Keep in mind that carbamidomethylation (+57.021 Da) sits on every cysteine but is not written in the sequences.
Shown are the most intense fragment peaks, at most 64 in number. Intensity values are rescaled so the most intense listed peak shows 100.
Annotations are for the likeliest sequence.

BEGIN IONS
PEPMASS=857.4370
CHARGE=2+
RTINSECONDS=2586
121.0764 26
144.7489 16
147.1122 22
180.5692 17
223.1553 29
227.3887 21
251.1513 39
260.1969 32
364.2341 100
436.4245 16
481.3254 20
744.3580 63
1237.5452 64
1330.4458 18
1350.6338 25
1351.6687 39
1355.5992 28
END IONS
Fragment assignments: 147.1122 y1; 260.1969 y2; 1237.5452 y11; 1350.6338 y12; 744.3580 y13(2+); 364.2341 b3; 1355.5992 b12; 223.1553 internal-IH-CO; 251.1513 internal-IH
Top candidate: IIHLTDDSFDT(-h2o)DVLK - 0.05; IIHLT(-h2o)DDSFDTDVLK - 0.05; IIHLTDDS(-h2o)FDTDVLK - 0.05; IIHLTDDSFDTD(-h2o)VLK - 0.05
The doubt is over which residue is modified.

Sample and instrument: The study covers Escherichia coli and Saccharomyces cerevisiae. Sample details: material: recombinant Trx-Pol32 RBM (aa 248-264) fusion protein expressed in E. coli; treatment: in vitro kinase reaction with TAP-tagged Cdc5. The peptides come from proteins digested with trypsin. Spectra were acquired by HCD fragmentation; the instrument was Orbitrap Exploris 480.